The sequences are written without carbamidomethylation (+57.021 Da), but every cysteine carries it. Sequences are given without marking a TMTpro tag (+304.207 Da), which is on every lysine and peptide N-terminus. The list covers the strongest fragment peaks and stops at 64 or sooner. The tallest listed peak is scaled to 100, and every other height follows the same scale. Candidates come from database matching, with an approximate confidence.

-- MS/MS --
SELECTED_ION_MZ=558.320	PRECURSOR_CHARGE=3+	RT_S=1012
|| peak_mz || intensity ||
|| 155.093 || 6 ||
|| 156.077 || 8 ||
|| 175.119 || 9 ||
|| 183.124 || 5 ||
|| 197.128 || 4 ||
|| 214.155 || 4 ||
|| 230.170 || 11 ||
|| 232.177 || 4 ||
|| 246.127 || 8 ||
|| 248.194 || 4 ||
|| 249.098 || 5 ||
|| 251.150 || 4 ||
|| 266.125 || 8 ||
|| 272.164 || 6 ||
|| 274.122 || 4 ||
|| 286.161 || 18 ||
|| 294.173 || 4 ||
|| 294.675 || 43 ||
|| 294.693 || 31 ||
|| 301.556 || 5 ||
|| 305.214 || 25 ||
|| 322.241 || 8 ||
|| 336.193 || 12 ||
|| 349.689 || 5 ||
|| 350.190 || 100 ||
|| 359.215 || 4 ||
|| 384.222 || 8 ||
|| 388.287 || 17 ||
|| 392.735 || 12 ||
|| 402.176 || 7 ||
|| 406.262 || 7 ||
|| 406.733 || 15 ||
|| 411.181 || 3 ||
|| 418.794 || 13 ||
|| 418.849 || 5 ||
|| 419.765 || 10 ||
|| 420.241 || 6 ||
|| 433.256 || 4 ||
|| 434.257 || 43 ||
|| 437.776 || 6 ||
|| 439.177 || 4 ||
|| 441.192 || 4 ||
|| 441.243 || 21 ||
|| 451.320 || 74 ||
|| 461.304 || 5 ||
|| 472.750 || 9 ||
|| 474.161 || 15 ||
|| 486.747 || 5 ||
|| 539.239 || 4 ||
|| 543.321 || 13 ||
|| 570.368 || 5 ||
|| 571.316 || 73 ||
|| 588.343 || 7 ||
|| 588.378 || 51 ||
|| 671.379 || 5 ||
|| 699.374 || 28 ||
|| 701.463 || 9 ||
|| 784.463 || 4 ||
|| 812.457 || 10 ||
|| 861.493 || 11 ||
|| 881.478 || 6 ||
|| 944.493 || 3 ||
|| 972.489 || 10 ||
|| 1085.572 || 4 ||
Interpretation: EHQICIHK
Assignment confidence: confident
Modified residues: only the fixed ones | Formula: C61[13C]14H123N17[15N]4O19S | Bonds covered: 7 of 7 | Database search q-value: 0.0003 | Observed mass: 1671.938 Da
Annotation: 451.32 -> y1; 588.38 -> y2; 294.69 -> y2++; 701.46 -> y3; 861.49 -> y4; 434.26 -> b1; 571.32 -> b2; 286.16 -> b2++; 699.37 -> b3; 350.19 -> b3++; 812.46 -> b4; 406.73 -> b4++; 972.49 -> b5; 486.75 -> b5++; 1085.57 -> b6; 570.37 -> y2-H2O; 406.26 -> a1; 543.32 -> a2; 671.38 -> a3; 784.46 -> a4; 944.49 -> a5; 246.13 -> internal-IC-CO; 251.15 -> internal-IH; 266.13 -> internal-HQ; 274.12 -> internal-IC; 411.18 -> internal-CIH; 539.24 -> internal-HQIC; 305.21 -> intact tag

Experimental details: Organism(s): Rattus norvegicus. Sample details: material: whole brain. The protease here was trypsin. The fragmentation method was HCD, and the measurements were made on Orbitrap Fusion.